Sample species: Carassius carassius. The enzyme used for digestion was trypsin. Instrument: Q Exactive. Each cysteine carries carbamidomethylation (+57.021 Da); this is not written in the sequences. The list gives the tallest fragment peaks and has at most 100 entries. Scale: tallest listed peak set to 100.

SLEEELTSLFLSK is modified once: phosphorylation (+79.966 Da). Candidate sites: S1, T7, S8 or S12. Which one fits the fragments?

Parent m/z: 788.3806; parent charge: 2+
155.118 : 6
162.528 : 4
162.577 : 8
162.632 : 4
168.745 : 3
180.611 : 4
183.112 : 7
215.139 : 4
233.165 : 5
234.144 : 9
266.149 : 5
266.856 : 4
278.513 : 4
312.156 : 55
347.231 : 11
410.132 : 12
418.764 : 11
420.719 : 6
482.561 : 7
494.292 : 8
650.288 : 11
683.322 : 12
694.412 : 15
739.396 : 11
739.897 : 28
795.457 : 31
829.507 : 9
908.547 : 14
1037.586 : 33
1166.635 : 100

The modification is on S1: S(+79.97)LEEELTSLFLSK. What is seen for y7 at 795.457, y9 at 1037.586 and y10 at 1166.635 fits S1 and does not fit T7. What is seen for y7 at 795.457, y9 at 1037.586 and y10 at 1166.635 fits S1 and does not fit S8. On the basis of y7 at 795.457, y9 at 1037.586 and y10 at 1166.635, the site that fits is S1, not S12.

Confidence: secure
Assignments:
b2-H3PO4: 183.11
int LT: 215.14
y2: 234.14
b3-H3PO4: 312.16
y3: 347.23
b3: 410.13
y4: 494.29
b6-H3PO4: 683.32
y6: 694.41
p-H3PO4 2+: 739.40
y7: 795.46
y8: 908.55
y9: 1037.59
y10: 1166.64